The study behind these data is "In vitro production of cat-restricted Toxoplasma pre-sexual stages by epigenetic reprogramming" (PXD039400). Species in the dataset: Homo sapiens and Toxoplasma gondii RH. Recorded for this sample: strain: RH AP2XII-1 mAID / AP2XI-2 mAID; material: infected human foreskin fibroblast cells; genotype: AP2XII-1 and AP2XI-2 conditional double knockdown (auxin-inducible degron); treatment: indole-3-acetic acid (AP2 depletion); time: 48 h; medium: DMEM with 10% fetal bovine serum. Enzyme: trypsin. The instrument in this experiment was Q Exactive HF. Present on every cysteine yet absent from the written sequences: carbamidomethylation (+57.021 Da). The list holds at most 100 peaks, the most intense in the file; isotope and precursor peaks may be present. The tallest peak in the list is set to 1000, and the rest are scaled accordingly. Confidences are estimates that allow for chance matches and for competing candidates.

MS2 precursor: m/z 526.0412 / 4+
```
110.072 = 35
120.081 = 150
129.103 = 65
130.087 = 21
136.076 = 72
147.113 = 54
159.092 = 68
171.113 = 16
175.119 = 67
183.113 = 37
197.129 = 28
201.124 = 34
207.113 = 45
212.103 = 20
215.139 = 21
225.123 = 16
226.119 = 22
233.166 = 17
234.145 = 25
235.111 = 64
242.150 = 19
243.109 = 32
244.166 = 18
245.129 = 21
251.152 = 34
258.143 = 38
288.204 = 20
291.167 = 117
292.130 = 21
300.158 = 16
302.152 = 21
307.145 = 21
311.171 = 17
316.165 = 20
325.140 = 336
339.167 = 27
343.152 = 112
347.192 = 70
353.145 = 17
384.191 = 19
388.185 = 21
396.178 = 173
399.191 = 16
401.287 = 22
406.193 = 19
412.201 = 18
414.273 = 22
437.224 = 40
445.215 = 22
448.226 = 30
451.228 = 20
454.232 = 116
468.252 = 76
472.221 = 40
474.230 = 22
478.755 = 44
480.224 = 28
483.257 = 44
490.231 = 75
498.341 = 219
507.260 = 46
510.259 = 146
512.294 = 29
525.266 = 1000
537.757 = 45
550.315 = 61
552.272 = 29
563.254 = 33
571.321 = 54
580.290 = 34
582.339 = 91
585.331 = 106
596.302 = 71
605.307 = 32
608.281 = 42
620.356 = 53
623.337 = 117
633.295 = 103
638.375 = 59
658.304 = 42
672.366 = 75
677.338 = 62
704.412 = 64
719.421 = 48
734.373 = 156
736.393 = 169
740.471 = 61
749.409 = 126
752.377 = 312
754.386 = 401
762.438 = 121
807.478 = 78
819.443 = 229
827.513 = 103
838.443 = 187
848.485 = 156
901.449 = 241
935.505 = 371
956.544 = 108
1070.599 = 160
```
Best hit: AGNLGLATSFVNESNKPILR
Match confidence: 0.99
Mods: none | Matched intensity: 13% | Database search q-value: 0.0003 | Protein match: RNA helicase (BN1205_067220, B9PMM2) | Residues: 605-624 | Measured neutral mass: 2100.136 Da | Order taken from the database: A1-N3, L4-F10, N15-K16
Fragment annotation: 175.119 y(1)+ +R, 288.204 y(2)+ +L, 401.287 y(3)+ +I, 498.341 y(4)+ +P, 740.471 y(6)+ +NK, 827.513 y(7)+ +S, 956.544 y(8)+ +E, 1070.599 y(9)+ +N, 585.331 y(10)++ +V, 620.356 y(17)+++, 243.109 b(3)+ +AGN, 339.167 b(4)-NH3+, 120.081 F immonium